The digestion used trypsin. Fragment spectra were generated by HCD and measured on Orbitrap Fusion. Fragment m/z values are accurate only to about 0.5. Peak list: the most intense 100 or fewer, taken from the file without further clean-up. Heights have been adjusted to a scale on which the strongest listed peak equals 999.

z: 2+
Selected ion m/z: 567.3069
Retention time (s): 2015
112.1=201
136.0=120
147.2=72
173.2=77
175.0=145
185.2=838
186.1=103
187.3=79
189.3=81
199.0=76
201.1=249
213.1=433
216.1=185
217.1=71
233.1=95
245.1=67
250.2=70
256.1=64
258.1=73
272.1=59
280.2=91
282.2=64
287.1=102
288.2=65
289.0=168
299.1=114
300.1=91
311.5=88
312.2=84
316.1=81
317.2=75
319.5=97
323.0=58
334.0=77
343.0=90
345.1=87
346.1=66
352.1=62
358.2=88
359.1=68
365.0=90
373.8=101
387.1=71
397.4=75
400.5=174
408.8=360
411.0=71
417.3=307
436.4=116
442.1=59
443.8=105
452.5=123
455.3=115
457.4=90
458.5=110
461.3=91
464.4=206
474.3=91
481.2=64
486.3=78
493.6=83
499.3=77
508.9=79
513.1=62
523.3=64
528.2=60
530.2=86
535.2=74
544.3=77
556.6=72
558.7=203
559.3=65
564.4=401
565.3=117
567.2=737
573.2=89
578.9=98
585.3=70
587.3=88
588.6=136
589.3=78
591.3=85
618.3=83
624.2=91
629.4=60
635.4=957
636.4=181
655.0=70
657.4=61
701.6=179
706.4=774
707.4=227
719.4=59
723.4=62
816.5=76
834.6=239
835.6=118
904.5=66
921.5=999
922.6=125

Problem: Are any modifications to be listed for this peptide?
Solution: No reportable modification.

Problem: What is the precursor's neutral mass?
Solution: By the relation M = (m/z − 1.00728) × 2, M is 1132.599 Da.

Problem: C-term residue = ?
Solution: R, that is, arginine.

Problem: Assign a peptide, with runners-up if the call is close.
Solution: VLSQAAFQGGR
Conf.: almost certain

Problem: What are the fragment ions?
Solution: {"185.2": "a2", "213.1": "b2", "282.2": "b3-H2O", "417.3": "y4", "461.3": "y9^2", "499.3": "b5", "558.7": "precursor-H2O^2", "564.4": "y5", "565.3": "y5 iso1", "618.3": "y6-NH3", "635.4": "y6", "636.4": "y6 iso1", "706.4": "y7", "707.4": "y7 iso1", "834.6": "y8", "835.6": "y8 iso1", "904.5": "y9-NH3", "921.5": "y9", "922.6": "y9 iso1"}

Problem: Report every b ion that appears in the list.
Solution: b2 and b5.

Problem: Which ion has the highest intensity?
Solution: m/z 921.5 is labelled y9, which refers to the last 9 residues (SQAAFQGGR), charge 1+.

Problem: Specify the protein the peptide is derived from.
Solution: Putative extracellular ligand-binding receptor (TK0001_6051, A0A2N9AZ63), residues 288 to 298; it is shared, with other genes numbering 1.